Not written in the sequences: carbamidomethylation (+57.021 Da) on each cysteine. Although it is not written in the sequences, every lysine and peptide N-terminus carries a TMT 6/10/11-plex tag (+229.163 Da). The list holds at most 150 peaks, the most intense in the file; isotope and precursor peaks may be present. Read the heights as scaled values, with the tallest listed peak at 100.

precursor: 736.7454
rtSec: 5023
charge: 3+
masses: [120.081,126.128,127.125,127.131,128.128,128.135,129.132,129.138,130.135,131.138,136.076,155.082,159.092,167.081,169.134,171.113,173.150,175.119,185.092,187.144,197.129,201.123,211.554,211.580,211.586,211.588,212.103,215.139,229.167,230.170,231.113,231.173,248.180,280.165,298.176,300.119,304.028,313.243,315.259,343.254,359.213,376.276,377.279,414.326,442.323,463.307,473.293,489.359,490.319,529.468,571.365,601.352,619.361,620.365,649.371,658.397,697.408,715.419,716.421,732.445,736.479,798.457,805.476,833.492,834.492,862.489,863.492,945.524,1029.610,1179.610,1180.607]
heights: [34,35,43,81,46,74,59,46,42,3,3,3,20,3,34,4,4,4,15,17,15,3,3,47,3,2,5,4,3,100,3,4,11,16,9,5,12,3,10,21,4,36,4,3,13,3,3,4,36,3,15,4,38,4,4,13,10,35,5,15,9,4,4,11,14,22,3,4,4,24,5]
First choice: LVESGFTTDPVTIENK
Posterior probability: 0.99
Lower-ranked matches: -
Modifications: only the fixed ones; Calculated monoisotopic mass: 2207.2091 Da; Cleavages seen: 12 of 15; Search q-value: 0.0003; Source protein: Immunoglobulin heavy constant mu (Ighm, P01872); Protein positions: 155-170; Precursor neutral mass: 2207.214 Da
Interpreted peaks: 120.081 (imm. F), 126.128 (reporter ion), 127.125 (reporter ion), 127.131 (reporter ion), 128.128 (reporter ion), 128.135 (reporter ion), 129.132 (reporter ion), 129.138 (reporter ion), 130.135 (reporter ion), 131.138 (reporter ion), 169.134 (int(PV-CO)), 187.144 (int(TI-CO)), 197.129 (int(PV)), 201.123 (int(VT)), 215.139 (int(TI)), 230.170 (cleaved tag), 231.173 (cleaved tag 13C), 280.165 (int(PVT-H2O)), 298.176 (int(PVT)), 315.259 (a1), 343.254 (b1), 376.276 (y1), 377.279 (y1 13C), 414.326 (a2), 442.323 (b2), 473.293 (y2-NH3), 490.319 (y2), 571.365 (b3), 601.352 (y3-H2O), 619.361 (y3), 620.365 (y3 13C), 658.397 (b4), 697.408 (b5-H2O), 715.419 (b5), 716.421 (b5 13C), 732.445 (y4), 833.492 (y5), 834.492 (a6), 862.489 (b6), 863.492 (b6 13C), 945.524 (b7-H2O), 1029.610 (y7), 1179.610 (b9), 1180.607 (b9 13C)

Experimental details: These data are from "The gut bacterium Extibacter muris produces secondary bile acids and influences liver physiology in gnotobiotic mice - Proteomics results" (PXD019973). The sample was taken from Mus musculus. Recorded for this sample: material: liver. The protein sample was treated with trypsin for digestion. Acquisition was done on Q Exactive HF.